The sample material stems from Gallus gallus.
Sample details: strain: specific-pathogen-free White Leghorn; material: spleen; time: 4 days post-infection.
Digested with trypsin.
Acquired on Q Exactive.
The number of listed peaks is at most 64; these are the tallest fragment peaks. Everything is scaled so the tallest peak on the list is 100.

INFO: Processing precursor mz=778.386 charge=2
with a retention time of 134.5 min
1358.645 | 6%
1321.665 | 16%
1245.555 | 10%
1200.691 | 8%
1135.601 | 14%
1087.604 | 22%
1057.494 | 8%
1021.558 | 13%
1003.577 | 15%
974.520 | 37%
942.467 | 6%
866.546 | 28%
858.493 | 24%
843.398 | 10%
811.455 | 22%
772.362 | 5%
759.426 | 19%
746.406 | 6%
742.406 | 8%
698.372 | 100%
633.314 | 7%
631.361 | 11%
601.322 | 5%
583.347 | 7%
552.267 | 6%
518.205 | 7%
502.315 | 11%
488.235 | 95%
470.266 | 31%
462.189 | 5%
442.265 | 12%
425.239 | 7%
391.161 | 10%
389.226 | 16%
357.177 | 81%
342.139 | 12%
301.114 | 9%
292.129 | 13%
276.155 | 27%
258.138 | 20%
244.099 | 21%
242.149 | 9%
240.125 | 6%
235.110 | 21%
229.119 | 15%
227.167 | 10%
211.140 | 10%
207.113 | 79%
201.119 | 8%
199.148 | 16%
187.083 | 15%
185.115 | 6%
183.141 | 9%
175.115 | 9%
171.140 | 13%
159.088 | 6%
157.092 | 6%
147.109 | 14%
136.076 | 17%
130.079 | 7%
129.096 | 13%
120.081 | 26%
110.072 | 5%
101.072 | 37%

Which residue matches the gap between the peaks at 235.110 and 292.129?
Observed 57.019, residue mass 57.021, matched to glycine (G).

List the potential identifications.
SFGENYVQELLEK (firm)

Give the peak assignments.
imm(Q) = 101.072, imm(F) = 120.081, imm(Y) = 136.076, a2 = 207.113, b2 = 235.110, y2 = 276.155, b3 = 292.129, int GEN = 301.114, y5 = 631.361, y6-NH3 = 742.406, y6 = 759.426, y7 = 858.493, y8 = 1021.558, y9 = 1135.601, y11 = 1321.665
Likely interfering peptide: LDQLIYIPLPDEK (2+, m/z 778.93): b2 = 229.119, b3 = 357.177, y4 = 488.235, b5 = 583.347, y5 = 601.322, y6 = 698.372, b6 = 746.406, y7 = 811.455, y8 = 974.520, y9 = 1087.604, y10 = 1200.691